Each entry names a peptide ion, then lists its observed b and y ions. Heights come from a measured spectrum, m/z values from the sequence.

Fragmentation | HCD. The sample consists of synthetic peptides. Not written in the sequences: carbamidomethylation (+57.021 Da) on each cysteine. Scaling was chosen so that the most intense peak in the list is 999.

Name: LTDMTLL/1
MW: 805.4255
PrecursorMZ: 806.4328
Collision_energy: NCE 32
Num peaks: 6
215.14 480 b2
245.19 130 y2
330.17 999 b3
461.21 150 b4
562.25 250 b5
675.34 120 b6

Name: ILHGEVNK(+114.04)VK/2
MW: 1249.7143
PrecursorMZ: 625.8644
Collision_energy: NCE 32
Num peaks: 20
147.11 50 y1
227.18 20 b2
246.18 30 y2
364.23 170 b3
421.26 10 b4
488.32 20 y3
503.28 20 b8²⁺
512.78 999 y8²⁺
550.30 30 b5
569.32 110 y9²⁺
602.36 50 y4
649.37 10 b6
701.43 70 y5
763.41 10 b7
830.47 70 y6
887.49 430 y7
1005.55 20 b8
1024.55 140 y8
1104.62 20 b9
1137.64 10 y9

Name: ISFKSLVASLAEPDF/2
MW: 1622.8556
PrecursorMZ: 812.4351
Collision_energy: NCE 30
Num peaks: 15
166.09 100 y1
201.12 30 b2
281.11 180 y2
378.17 999 y3
467.27 30 b9²⁺
476.29 20 b4
507.21 30 y4
563.32 30 b5
676.40 40 b6
775.47 70 b7
846.51 70 b8
933.54 70 b9
1046.62 70 b10
1117.66 60 b11
1246.70 150 b12